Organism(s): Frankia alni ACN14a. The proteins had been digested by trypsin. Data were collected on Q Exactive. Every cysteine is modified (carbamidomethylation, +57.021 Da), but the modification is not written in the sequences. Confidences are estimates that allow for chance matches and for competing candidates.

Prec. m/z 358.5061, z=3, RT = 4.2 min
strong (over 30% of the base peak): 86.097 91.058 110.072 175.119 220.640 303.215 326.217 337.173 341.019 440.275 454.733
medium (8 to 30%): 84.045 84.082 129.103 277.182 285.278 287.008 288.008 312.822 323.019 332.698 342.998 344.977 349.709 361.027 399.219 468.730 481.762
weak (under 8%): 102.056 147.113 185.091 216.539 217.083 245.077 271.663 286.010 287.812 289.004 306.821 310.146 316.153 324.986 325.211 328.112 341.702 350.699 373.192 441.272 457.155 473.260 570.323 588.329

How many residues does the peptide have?
Its length is 8 residues.

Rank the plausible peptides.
{"M(ox)EDELHKR": "99%"}

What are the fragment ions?
y1 = 175.119; y2 = 303.215; y3 = 440.275; y3++ = 220.640; y4++ = 277.182; y5++ = 341.702; y6++ = 399.219; y5-H2O++ = 332.698; y7-H2O++ = 454.733; b3-CH4SO = 328.112; b4-CH4SO = 457.155; parent-CH4SO+++ = 337.173; imm. E-H2O = 84.045; imm. K-NH3 = 84.082; imm. L/I = 86.097; imm. E = 102.056; imm. H = 110.072

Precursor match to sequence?
The expected m/z is 358.5063, making the error -0.6 ppm.

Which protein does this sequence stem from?
ATP-dependent protease, Hsp 100, part of multi-chaperone system with DnaK, DnaJ, and GrpE (clpB, Q0RB85), residues 507 to 514.

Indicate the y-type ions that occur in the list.
y1, y2, y3, y4, y5 and y6.

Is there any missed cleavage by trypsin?
1, on the C-terminal side of K7.